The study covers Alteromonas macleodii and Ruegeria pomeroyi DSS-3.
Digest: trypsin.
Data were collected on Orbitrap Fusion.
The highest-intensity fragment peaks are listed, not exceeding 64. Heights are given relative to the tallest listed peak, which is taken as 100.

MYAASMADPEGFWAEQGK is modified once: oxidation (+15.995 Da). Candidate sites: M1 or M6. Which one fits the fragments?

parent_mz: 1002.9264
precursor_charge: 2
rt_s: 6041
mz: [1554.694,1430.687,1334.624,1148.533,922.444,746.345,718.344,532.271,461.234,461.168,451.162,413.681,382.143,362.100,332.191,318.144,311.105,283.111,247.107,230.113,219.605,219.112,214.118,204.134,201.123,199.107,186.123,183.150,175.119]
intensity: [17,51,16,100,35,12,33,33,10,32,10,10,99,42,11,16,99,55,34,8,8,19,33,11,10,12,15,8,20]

M1 carries the modification: M(+15.99)YAASMADPEGFWAEQGK. A modification at M1 accounts for b2 at 311.105 and b3 at 382.143, whereas one at M6 does not.

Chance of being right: 99%
Fragment assignments: 204.134 -> y2 | 332.191 -> y3 | 461.234 -> y4 | 532.271 -> y5 | 718.344 -> y6 | 922.444 -> y8 | 1148.533 -> y10 | 311.105 -> b2 | 382.143 -> b3 | 186.123 -> y2-18 | 247.107 -> b2-64 | 318.144 -> b3-64 | 283.111 -> a2 | 230.113 -> int(AAS)